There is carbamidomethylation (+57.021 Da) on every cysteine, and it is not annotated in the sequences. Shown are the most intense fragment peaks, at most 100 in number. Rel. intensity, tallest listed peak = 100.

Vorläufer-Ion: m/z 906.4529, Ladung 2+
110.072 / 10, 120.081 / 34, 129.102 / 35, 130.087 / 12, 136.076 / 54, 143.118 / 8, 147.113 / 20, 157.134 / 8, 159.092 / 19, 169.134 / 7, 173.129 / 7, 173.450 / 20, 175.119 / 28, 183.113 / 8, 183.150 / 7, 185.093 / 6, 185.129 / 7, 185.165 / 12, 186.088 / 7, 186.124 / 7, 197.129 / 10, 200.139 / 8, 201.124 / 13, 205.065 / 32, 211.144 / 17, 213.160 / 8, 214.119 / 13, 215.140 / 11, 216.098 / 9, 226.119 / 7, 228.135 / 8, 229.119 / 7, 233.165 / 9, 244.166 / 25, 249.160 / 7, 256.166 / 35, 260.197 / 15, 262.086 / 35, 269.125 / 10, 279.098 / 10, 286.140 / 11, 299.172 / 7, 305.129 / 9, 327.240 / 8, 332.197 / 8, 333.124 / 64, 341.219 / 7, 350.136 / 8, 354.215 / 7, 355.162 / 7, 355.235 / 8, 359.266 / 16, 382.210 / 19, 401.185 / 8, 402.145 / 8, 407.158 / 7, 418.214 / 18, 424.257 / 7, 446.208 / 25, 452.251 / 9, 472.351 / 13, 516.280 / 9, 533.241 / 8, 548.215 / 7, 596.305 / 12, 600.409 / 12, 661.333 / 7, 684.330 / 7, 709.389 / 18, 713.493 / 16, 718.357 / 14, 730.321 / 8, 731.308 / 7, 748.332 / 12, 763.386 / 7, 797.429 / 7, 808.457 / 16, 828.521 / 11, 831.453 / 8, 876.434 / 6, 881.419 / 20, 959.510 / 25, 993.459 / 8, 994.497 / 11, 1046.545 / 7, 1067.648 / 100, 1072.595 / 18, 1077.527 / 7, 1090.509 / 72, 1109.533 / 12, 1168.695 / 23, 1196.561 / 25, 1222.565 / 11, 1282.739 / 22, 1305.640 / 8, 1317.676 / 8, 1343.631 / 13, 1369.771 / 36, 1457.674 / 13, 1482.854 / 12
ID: AAIVNFSDIYAMNGTPK - 0.99
PTMs: none
Formula: C81H126N20O25S
Error: -0.6 ppm
Observed mass: 1810.891 Da
Assignments: [(120.081, "Imm-F"), (129.102, "y1-H2O"), (130.087, "y1-NH3"), (136.076, "Imm-Y"), (147.113, "y1"), (244.166, "y2"), (256.166, "b3"), (327.240, "a4"), (350.136, "int(FSD)"), (355.235, "b4"), (452.251, "b5-NH3"), (516.280, "y5"), (718.357, "y7"), (881.419, "y8"), (994.497, "y9"), (1077.527, "b10-NH3"), (1109.533, "y10"), (1196.561, "y11"), (1343.631, "y12"), (1457.674, "y13")]

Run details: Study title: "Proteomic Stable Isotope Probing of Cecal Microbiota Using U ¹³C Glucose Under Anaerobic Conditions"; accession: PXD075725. Proteomic stable isotope probing was used to identify active members of mouse cecal microbiota that assimilate carbon from glucose. Cecal microbiota were incubated anaerobically in deoxygenated M9 medium with 100% U-13C glucose, and proteins were analysed by metaproteomics to measure 13C incorporation. Sample conditions: organism: mouse cecal microbiota; treatment: 100% U-13C glucose labelling; medium: deoxygenated M9 medium with 0.3 g/L sodium thioglycolate; setting: anaerobic incubation. Proteins were digested with trypsin. Fragment spectra were generated by HCD and measured on Orbitrap Fusion Lumos.